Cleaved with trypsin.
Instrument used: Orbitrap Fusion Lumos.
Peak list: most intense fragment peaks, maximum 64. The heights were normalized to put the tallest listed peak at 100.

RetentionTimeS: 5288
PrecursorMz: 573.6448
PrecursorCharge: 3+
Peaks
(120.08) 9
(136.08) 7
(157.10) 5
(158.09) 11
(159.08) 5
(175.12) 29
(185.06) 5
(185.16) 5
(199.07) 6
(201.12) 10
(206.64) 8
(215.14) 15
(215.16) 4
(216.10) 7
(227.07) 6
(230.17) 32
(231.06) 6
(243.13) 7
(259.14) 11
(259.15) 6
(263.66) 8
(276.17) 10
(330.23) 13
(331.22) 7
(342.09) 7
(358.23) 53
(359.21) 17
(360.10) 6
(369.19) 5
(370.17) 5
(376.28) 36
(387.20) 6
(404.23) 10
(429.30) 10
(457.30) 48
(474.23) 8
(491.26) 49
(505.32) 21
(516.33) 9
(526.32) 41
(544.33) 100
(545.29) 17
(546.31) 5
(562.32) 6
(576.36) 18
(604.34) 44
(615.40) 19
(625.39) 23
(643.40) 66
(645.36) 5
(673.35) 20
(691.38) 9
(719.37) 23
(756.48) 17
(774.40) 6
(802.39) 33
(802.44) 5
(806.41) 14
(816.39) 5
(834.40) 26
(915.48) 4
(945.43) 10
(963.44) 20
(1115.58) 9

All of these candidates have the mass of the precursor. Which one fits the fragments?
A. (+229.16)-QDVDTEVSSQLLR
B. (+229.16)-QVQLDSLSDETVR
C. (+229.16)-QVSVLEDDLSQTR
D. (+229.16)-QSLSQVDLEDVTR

(+229.16)-QVSVLEDDLSQTR, listed as C. Number of matched b and y ions: 2 for A, 3 for B, 14 for C and 3 for D.

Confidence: secure, 99%
Fragment annotation: 158.09 = y1-NH3 | 175.12 = y1 | 201.12 = int. LS | 215.14 = int. LE-CO | 216.10 = int. SQ | 230.17 = cleaved tag | 231.06 = int. DD | 243.13 = int. LE | 259.14 = y2-NH3 | 276.17 = y2 | 330.23 = a1 | 342.09 = int. EDD-H2O | 358.23 = b1 | 360.10 = int. EDD | 387.20 = y3-NH3 | 404.23 = y3 | 429.30 = a2 | 457.30 = b2 | 474.23 = y4-NH3 | 491.26 = y4 | 516.33 = a3 | 526.32 = b3-H2O | 544.33 = b3 | 604.34 = y5 | 615.40 = a4 | 625.39 = b4-H2O | 643.40 = b4 | 719.37 = y6 | 756.48 = b5 | 816.39 = y7-H2O | 834.40 = y7 | 945.43 = y8-H2O | 963.44 = y8 | 1115.58 = b8
Looks chimeric with: (+229.16)-EWQELDDAEK(+229.16) [z=3] - 376.28 = y1 | 505.32 = y2 | 545.29 = b2 | 576.36 = y3 | 673.35 = b3 | 691.38 = y4 | 802.39 = b4 | 806.41 = y5 | 915.48 = b5